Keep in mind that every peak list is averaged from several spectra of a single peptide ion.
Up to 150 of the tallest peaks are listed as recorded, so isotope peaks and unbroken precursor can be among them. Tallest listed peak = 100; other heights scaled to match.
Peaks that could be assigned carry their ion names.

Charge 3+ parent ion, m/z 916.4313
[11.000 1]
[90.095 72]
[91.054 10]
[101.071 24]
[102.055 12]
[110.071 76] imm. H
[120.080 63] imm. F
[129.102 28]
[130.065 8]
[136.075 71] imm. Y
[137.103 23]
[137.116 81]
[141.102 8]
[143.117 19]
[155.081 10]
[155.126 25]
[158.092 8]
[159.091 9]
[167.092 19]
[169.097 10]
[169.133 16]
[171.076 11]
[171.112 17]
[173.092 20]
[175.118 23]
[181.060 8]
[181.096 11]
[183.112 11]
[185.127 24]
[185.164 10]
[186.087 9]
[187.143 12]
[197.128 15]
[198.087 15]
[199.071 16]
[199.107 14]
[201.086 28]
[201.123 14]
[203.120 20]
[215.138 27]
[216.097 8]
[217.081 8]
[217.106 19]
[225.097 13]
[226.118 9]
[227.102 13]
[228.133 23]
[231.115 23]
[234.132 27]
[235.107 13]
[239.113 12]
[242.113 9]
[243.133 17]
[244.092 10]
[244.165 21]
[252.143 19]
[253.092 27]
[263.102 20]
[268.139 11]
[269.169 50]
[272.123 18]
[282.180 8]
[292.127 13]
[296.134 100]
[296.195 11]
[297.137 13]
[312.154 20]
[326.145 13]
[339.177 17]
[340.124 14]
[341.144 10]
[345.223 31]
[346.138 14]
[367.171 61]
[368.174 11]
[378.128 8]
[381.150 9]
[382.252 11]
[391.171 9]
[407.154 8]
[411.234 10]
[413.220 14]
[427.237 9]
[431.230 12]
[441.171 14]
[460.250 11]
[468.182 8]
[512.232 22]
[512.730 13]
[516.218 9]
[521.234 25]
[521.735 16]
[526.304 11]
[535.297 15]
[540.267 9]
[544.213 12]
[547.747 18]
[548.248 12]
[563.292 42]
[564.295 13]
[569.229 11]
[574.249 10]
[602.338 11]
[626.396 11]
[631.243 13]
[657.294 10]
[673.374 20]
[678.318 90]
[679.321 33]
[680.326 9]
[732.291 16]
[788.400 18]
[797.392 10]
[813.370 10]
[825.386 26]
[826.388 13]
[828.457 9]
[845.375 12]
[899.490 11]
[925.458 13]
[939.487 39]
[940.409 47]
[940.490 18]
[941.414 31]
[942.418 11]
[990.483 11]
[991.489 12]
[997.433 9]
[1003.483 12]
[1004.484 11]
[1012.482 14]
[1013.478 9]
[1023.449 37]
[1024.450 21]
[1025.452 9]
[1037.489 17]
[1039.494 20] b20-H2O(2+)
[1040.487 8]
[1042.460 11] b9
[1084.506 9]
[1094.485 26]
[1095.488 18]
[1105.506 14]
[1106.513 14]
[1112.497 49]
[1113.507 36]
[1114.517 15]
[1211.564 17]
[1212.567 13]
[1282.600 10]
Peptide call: [Carboxymethyl]-THAPVDFDTAVASTITSHDAGYINK[Carboxymethyl]
Confidence: possible
Also possible: LVNSQFSQRQEAEADDYSYDLLR [unlikely]
The evidence is split between these peptides.

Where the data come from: The biological material was derived from Escherichia coli. For these spectra the fragmentation method was HCD.